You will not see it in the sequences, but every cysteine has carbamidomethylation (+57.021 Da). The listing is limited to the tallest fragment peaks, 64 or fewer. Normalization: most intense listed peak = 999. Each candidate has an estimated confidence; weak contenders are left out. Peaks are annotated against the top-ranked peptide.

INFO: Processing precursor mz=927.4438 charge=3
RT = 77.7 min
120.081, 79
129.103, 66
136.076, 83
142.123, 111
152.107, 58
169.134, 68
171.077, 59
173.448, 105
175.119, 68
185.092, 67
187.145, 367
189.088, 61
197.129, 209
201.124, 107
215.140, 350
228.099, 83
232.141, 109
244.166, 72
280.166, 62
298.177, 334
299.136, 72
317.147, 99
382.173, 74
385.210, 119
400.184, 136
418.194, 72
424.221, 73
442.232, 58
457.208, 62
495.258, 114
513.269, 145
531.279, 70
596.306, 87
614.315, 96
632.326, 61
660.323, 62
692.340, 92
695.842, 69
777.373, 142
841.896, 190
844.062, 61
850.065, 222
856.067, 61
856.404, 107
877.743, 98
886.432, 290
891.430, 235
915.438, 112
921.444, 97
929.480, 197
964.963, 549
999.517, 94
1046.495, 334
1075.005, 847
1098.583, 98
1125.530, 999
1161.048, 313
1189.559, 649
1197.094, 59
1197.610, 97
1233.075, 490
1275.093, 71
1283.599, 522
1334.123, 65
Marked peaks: y1 +R at 175.119, y2 +G at 232.141, y6 at 692.340, y12^2 at 660.323, y13^2 +A at 695.842, y14^2 +Y at 777.373, y15^2 +E at 841.896, y16^2 +V at 891.430, y17^2 +F at 964.963, y18^2 +Y at 1046.495, y19^2 +G at 1075.005, y20^2 +T at 1125.530, y21^2 +A at 1161.048, y22^2 +G at 1189.559, y23^2 +S at 1233.075, y24^2 +T at 1283.599, y24^3 at 856.067, y25^2 +T at 1334.123, b2 +LT at 215.140, b6 at 531.279, b7 +T at 632.326, b24^2 at 1275.093, b2-18 at 197.129, b3-18 at 298.177, b4-18 at 385.210, b5-18 at 442.232, b6-18 at 513.269, b7-18 at 614.315, a2 at 187.145, precursor-18^3 at 921.444, int. TS-18 at 171.077, int. TS at 189.088, int. LS at 201.124, int. TSGA at 317.147, imm. F at 120.081, imm. Y at 136.076, y24^3+i at 856.404
Matches:
* LTTSGATGYFVEYAGEAVRDLSMEGR - confident, 99%
Modifications: none
Calculated mass: 2779.3123 Da
Precursor mass error: -1.0 ppm
Matched intensity: 76%
Bonds covered: 17 of 25
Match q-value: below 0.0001
Residues whose order the peaks leave open: G15-D20, L21-E24

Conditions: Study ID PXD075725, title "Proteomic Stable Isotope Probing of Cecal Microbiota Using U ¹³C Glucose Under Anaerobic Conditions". Sample conditions: organism: mouse cecal microbiota; treatment: 100% U-13C glucose labelling; medium: deoxygenated M9 medium with 0.3 g/L sodium thioglycolate; setting: anaerobic incubation. The protease here was trypsin. MS/MS on Orbitrap Fusion Lumos, fragmentation by HCD.